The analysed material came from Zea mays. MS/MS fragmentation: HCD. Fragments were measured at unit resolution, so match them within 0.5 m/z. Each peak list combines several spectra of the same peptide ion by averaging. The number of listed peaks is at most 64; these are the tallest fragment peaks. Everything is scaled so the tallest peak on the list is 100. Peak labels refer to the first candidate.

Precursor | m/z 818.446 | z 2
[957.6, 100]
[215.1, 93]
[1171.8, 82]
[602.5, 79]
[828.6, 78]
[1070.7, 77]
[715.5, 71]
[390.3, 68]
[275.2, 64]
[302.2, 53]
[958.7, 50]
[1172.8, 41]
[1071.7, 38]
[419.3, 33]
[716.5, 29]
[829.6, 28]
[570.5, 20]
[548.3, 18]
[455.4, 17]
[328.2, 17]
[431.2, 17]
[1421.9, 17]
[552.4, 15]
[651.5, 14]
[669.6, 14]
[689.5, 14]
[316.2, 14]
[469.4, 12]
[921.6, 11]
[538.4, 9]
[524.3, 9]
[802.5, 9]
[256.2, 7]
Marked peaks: 275.2 -> y3 +AGK | 390.3 -> y4 +D | 602.5 -> y6 +VL | 715.5 -> y7 +L | 828.6 -> y8 +L | 957.6 -> y9 +E | 1070.7 -> y10 +L | 1171.8 -> y11 +T | 1421.9 -> y13 +SY | 215.1 -> b2 +VD | 302.2 -> b3 +S | 921.6 -> b8 | 548.3 -> b5-H2O | 538.4 -> a5 | 651.5 -> a6 | 716.5 -> y7 isotope | 829.6 -> y8 isotope | 958.7 -> y9 isotope | 1071.7 -> y10 isotope | 1172.8 -> y11 isotope
Interpretation: VDSYTLELLVLDAGK
Reliability: almost certain
Next best: none in contention
Elemental formula: C74H122N16O25
Monoisotopic mass: 1634.8767 Da
Share of listed intensity explained: 84%
Bonds covered: 10 of 14